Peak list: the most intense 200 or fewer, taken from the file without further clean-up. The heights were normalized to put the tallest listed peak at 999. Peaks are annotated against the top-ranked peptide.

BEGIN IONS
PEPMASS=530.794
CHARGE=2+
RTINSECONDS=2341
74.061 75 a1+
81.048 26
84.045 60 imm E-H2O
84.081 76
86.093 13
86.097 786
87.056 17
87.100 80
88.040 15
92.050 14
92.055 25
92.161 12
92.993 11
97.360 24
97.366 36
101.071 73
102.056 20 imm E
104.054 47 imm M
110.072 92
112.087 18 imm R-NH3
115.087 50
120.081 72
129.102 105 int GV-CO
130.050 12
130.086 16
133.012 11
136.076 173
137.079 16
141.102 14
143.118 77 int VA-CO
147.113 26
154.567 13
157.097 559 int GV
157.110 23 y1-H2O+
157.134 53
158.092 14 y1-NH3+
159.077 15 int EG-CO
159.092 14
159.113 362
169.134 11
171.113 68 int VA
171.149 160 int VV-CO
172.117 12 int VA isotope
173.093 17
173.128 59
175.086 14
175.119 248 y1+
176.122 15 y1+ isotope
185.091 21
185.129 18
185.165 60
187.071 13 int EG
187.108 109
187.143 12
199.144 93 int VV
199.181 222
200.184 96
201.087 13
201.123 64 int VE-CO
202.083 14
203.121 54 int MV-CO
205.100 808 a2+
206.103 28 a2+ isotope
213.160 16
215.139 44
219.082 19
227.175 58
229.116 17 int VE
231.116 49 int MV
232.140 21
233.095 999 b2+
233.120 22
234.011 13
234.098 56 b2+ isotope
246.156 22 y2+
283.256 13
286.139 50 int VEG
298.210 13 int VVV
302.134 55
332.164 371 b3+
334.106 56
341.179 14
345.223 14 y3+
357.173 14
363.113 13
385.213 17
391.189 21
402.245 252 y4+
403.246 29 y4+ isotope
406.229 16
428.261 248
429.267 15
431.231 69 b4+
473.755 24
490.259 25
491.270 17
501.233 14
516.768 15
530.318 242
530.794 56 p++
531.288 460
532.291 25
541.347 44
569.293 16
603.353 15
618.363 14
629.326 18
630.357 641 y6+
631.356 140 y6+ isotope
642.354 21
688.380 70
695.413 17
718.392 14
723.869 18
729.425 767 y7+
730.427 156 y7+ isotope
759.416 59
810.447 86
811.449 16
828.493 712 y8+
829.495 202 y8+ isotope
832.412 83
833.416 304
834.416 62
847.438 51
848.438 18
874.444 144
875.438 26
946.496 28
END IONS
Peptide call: TMVVVEGVAR 99%
Molecular formula: C45H81N13O14S; Calculated mass: 1059.5747 Da; Intensity explained: 57%; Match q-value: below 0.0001; Protein match: 2-octaprenylphenol hydroxylase (Pden_4510, A1BAN0); Species: Paracoccus denitrificans

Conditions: Taxon: Paracoccus denitrificans SD1. Sample conditions: material: cells. The proteins were cleaved with trypsin. Fragment spectra were generated by HCD and measured on Orbitrap Exploris 480.